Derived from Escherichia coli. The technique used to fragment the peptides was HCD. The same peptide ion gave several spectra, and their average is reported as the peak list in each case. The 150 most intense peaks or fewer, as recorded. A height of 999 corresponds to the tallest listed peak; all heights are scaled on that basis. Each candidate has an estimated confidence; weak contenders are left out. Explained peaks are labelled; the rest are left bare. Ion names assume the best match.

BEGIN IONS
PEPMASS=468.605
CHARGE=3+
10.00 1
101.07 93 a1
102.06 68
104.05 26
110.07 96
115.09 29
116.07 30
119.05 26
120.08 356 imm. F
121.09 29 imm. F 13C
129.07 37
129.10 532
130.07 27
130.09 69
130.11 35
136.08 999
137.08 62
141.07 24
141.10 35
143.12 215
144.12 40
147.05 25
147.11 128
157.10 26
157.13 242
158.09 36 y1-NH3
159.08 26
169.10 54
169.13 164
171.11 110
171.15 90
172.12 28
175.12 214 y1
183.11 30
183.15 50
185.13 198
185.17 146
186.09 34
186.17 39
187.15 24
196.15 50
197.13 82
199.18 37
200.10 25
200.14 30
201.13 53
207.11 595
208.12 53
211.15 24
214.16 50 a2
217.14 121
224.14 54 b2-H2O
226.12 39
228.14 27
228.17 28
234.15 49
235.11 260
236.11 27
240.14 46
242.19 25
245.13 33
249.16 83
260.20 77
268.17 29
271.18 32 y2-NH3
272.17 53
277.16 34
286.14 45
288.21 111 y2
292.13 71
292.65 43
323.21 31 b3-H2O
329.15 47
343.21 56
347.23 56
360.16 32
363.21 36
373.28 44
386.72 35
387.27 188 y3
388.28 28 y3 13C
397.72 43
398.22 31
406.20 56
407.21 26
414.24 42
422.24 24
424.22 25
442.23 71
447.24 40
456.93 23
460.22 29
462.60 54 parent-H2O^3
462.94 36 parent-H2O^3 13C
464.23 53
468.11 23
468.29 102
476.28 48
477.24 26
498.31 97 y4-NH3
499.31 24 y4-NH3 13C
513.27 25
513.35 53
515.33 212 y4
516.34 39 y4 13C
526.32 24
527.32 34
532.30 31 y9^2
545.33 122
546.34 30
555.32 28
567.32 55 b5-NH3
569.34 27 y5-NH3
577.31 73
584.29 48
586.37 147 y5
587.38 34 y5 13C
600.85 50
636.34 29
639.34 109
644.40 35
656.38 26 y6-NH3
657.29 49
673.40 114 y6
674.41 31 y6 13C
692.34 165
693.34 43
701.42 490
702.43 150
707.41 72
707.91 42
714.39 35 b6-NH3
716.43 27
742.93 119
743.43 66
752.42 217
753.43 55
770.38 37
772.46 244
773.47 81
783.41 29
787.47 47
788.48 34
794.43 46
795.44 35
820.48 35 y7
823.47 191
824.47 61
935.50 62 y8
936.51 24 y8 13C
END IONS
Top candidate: QLVKDFSAQVLR [almost certain, 99%]
Molecular formula: C63H106N18O18
Calculated mass: 1402.7932 Da